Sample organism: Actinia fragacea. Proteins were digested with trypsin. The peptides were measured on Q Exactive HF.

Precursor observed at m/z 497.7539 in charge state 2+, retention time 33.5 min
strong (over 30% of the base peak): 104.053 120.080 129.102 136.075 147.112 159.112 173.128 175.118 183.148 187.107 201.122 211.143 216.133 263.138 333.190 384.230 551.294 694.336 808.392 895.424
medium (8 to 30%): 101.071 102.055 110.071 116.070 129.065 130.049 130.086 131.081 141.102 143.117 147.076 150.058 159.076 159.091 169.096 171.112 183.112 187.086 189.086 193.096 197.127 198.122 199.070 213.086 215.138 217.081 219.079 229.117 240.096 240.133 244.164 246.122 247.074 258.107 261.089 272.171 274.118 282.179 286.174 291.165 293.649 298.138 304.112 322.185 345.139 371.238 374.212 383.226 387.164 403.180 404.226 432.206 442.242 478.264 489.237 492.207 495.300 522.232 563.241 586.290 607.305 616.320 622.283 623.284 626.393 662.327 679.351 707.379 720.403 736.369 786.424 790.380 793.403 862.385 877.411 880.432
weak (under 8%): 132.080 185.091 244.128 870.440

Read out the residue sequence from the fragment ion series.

For precursor m/z 497.7539 and charge 2+: neutral mass 993.493 Da.

In the y series, reading runs from the C-terminus and begins at water plus a proton (19.018):
y1 147.112: +128.094 = K
y2 333.190: +186.078 = W
y3 404.226: +71.036 = A
y4 551.294: +147.068 = F
y5 679.351: +128.057 = Q
y6 808.392: +129.041 = E
y7 895.424: +87.032 = S
Remainder from the last y ion to MH+: 99.08 = V

The peptide matched here is VSEQFAWK; its mass is calculated as 993.492 Da.

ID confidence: confident
Ion assignments: 147.112 y1, 333.190 y2, 404.226 y3, 551.294 y4, 679.351 y5, 808.392 y6, 895.424 y7, 187.107 b2, 129.102 y1-H2O, 130.086 y1-NH3, 662.327 y5-NH3, 790.380 y6-H2O, 877.411 y7-H2O, 169.096 b2-H2O, 298.138 b3-H2O, 159.112 a2, 489.237 precursor-NH3(2+), 345.139 internal-SEQ, 492.207 internal-SEQF, 101.071 Q immonium, 102.055 E immonium, 120.080 F immonium, 159.091 W immonium